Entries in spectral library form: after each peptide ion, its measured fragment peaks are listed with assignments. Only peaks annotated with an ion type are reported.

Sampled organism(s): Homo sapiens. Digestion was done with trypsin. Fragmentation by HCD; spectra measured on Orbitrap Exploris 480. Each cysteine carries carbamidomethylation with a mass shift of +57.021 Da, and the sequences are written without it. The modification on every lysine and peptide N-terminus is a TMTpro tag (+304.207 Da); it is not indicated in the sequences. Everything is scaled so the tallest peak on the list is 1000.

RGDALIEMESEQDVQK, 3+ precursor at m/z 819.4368
    989.497	1000 "y15-H2O(2+)"
    451.320	940 "y1"
    530.309	819 "b7(2+)"
    579.378	616 "y2"
    660.351	437 "b9(2+)"
    889.930	357 "b13(2+)"
    678.447	344 "y3"
    1059.613	332 "b7"
    305.214	322 "cleaved tag"
    562.353	293 "y2-NH3"
    595.829	286 "b8(2+)"
    703.867	276 "b10(2+)"
    793.474	263 "y4"
    633.364	232 "b3"
    317.186	216 "b3(2+)"
    409.246	205 "b5(2+)"
    902.573	174 "a6"
    800.458	162 "b5-NH3"
    465.788	156 "b6(2+)"
    817.485	156 "b5"
    1319.698	156 "b9"
    930.569	151 "b6"
    768.388	146 "b11(2+)"
    694.862	139 "b10-H2O(2+)"
    1507.775	136 "a11"
    904.504	136 "y5-NH3"
    1291.700	135 "a9"
    244.093	128 "int. GDA"
    1031.617	126 "a7"
    921.533	116 "y5"
    789.489	107 "a5"
    1535.774	102 "b11"
Match probability: 0.99

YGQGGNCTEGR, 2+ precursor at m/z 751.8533
    232.141	1000 "y2"
    175.119	562 "y1"
    1035.428	447 "y10"
    468.278	377 "b1"
    158.092	348 "y1-NH3"
    305.215	305 "cleaved tag"
    850.348	251 "y8"
    112.087	247 "Imm-R-NH3"
    440.283	246 "a1"
    653.358	239 "b3"
    215.114	177 "y2-NH3"
    881.444	175 "b6"
    462.231	163 "y4"
    525.300	160 "b2"
    719.278	154 "y6-NH3"
    361.183	134 "y3"
    767.402	125 "b5"
    622.262	103 "y5"
    710.381	100 "b4"
    1018.399	97 "y10-NH3"
    793.327	88 "y7"
    136.076	84 "Imm-Y"
    833.321	82 "y8-NH3"
    978.407	80 "y9"
    625.364	73 "a3"
    736.304	65 "y6"
    344.156	64 "y3-NH3"
    743.347	64 "precursor-NH3(2+)"
    961.380	62 "y9-NH3"
    157.108	47 "y1-H2O"
    960.399	42 "y9-H2O"
Match probability: 0.99

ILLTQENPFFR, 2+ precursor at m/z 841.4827
    418.298	1000 "b1"
    175.119	720 "y1"
    680.351	665 "y5"
    305.214	637 "cleaved tag"
    1264.669	633 "y10"
    566.309	551 "y4"
    531.382	540 "b2"
    390.304	465 "a1"
    120.081	444 "Imm-F"
    644.467	378 "b3"
    549.282	360 "y4-NH3"
    663.325	348 "y5-NH3"
    1151.585	320 "y9"
    1038.499	303 "y8"
    217.133	201 "int. PF-CO"
    305.161	197 "y2-NH3"
    1116.659	193 "b7"
    245.128	182 "int. PF"
    745.515	174 "b4"
    937.452	159 "y7"
    158.092	139 "y1-NH3"
    1002.618	138 "b6"
    230.113	120 "int. TQ"
    212.103	115 "int. NP"
    322.187	113 "y2"
    809.394	111 "y6"
    873.573	107 "b5"
    112.087	101 "Imm-R-NH3"
    227.176	72 "int. LL"
    215.139	71 "int. LT"
    452.228	70 "y3-NH3"
    727.506	69 "b4-H2O"
    392.197	66 "int. PFF"
    187.144	64 "int. LT-CO"
    258.108	62 "int. QE"
    372.151	62 "int. QEN"
    920.423	59 "y7-NH3"
    359.155	58 "int. TQE"
    359.172	52 "int. NPF"
    244.093	49 "int. EN"
    197.128	47 "int. LT-H2O"
    199.181	44 "int. LL-CO"
    295.143	42 "int. FF"
    855.562	41 "b5-H2O"
Match probability: 0.99

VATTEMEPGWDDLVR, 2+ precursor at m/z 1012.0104
    957.479	1000 "y8"
    387.271	836 "y3"
    502.298	769 "y4"
    404.283	702 "b1"
    175.119	687 "y1"
    376.288	444 "a1"
    305.214	323 "cleaved tag"
    1066.541	311 "b7"
    475.320	297 "b2"
    571.214	259 "int. PGWDD"
    806.458	247 "b5"
    1619.737	211 "y14"
    456.188	201 "int. PGWD"
    1217.562	186 "y10"
    576.367	154 "b3"
    937.498	154 "b6"
    159.092	118 "Imm-W"
    940.453	114 "y8-NH3"
    677.415	95 "b4"
    1548.700	94 "y13"
    1448.655	88 "y12 isotope"
    617.325	86 "y5"
    257.161	85 "y2-NH3"
    1447.651	83 "y12"
    274.187	82 "y2"
    158.092	75 "y1-NH3"
    1086.521	71 "y9"
    485.271	66 "y4-NH3"
    684.299	63 "int. PGWDDL"
    600.298	60 "y5-NH3"
    1038.546	60 "a7"
    1346.607	60 "y11"
    659.405	51 "b4-H2O"
    341.161	50 "int. PGW"
    788.446	46 "b5-H2O"
    112.087	42 "Imm-R-NH3"
    185.165	40 "int. LV-CO"
    778.462	39 "a5"
    803.405	39 "y6"
    229.118	39 "int. DL"
    860.426	38 "y7"
    155.081	37 "int. PG"
    939.462	32 "y8-H2O"
    344.145	30 "int. DDL"
    370.245	29 "y3-NH3"
    447.325	28 "a2"
    213.160	28 "int. LV"
    909.502	27 "a6"
    417.139	27 "int. WDD"
    474.161	26 "int. GWDD"
    1220.618	25 "b9"
    548.374	25 "a3"
    244.108	24 "int. GW"
Match probability: 0.99

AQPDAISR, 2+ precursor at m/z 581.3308
    446.272	1000 "y4"
    175.119	850 "y1"
    305.214	550 "cleaved tag"
    376.251	399 "b1"
    504.310	369 "b2"
    158.092	270 "y1-NH3"
    716.390	225 "b4"
    787.425	193 "b5"
    245.124	180 "y2-NH3"
    112.087	166 "Imm-R-NH3"
    658.352	157 "y6"
    348.256	132 "a1"
    641.325	98 "y6-NH3"
    262.151	81 "y2"
    786.412	52 "y7"
Match probability: 0.99

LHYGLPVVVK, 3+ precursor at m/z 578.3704
    388.224	1000 "b4(2+)"
    418.298	708 "b1"
    451.320	642 "y1"
    555.357	625 "b2"
    136.076	602 "Imm-Y"
    169.133	601 "int. PV-CO"
    550.388	595 "y2"
    110.071	583 "Imm-H"
    278.182	523 "b2(2+)"
    649.456	499 "y3"
    197.128	461 "int. PV"
    775.442	318 "b4"
    444.766	249 "b5(2+)"
    359.714	186 "b3(2+)"
    845.577	171 "y5"
    305.214	161 "cleaved tag"
    888.526	160 "b5"
    390.303	157 "a1"
    860.531	142 "a5"
    296.196	141 "int. PVV"
    527.362	126 "a2"
    748.525	119 "y4"
    718.420	104 "b3"
    171.149	60 "int. VV-CO"
    690.424	58 "a3"
    493.293	54 "b6(2+)"
    221.092	39 "int. YG"
    508.341	30 "y7(2+)"
    301.129	28 "int. HY"
    358.151	27 "int. HYG"
    199.144	26 "int. VV"
    211.144	20 "int. LP"
    542.828	15 "b7(2+)"
    435.761	15 "b5-H2O(2+)"
    379.219	14 "b4-H2O(2+)"
    395.264	14 "int. PVVV"
    471.235	14 "int. HYGL"
    273.134	13 "int. HY-CO"
    423.293	12 "y5(2+)"
    183.149	12 "int. LP-CO"
Match probability: 0.99